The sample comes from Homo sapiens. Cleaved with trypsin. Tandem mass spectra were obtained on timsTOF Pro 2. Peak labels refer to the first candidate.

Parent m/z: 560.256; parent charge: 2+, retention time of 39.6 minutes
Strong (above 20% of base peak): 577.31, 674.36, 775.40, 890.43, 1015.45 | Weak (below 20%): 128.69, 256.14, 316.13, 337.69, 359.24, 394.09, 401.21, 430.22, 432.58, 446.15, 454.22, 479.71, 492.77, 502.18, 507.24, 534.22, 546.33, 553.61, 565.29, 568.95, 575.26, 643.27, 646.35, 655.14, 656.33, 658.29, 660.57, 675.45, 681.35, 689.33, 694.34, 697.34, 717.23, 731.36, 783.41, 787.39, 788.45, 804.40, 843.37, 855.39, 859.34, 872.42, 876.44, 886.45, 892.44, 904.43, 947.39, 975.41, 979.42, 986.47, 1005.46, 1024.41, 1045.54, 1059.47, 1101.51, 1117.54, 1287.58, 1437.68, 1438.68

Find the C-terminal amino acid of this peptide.
Residue: arginine (R).

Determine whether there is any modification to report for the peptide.
Yes, specifically dioxidation on W6.

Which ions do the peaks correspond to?
| m/z | ion |
|---|---|
| 316.13 | int(PW[Dioxidation]) |
| 359.24 | y3+ |
| 446.15 | b4+ |
| 577.31 | y4+ |
| 674.36 | y5+ |
| 775.40 | y6+ |
| 872.42 | y7-H2O+ |
| 890.43 | y7+ |
| 1005.46 | y8+ |

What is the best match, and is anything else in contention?
NDDTPW[Dioxidation]IAR [0.90]

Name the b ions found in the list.
b4.

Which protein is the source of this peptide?
Guanylate-binding protein 6 (GBP6, Q6ZN66), residues 587 to 595.

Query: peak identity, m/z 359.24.
m/z 359.24 is identified as y3+, representing the last 3 residues (IAR), charge 1+.

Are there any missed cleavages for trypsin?
Zero missed sites.